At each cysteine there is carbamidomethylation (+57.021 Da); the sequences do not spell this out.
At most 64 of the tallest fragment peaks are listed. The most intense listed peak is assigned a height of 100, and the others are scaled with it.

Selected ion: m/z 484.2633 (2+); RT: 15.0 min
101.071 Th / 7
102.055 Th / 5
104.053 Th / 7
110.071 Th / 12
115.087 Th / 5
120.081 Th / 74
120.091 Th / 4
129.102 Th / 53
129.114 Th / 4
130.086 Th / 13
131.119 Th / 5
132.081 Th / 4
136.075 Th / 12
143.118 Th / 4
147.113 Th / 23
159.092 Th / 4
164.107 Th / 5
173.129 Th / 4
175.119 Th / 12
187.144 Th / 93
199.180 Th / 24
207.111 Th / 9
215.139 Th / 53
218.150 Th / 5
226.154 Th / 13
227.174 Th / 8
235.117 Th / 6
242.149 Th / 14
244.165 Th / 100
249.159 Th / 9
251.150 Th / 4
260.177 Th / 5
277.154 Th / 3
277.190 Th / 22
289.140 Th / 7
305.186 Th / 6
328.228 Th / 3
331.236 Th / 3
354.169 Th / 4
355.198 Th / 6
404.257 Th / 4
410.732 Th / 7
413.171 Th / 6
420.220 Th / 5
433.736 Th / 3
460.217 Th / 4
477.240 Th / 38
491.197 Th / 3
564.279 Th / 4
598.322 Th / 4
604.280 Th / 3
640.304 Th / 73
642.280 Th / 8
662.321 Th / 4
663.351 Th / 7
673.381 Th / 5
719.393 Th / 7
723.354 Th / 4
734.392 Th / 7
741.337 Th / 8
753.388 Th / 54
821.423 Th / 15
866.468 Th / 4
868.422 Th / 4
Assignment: TIIYGSTGR 99%
Formula: C42H70N12O14
Theoretical neutral mass: 966.5134 Da
Explained intensity: 38%
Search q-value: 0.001
Measured neutral mass: 966.512 Da
Peak labels:
- y1, 175.119
- y4, 420.220
- y5, 477.240
- y6, 640.304
- y7, 753.388
- y8, 866.468
- y8++, 433.736
- b2, 215.139
- y5-NH3, 460.217
- a2, 187.144
- imm. R, 129.114
- imm. Y, 136.075

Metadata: Proteolysis was carried out with trypsin. Run on Orbitrap Exploris 480.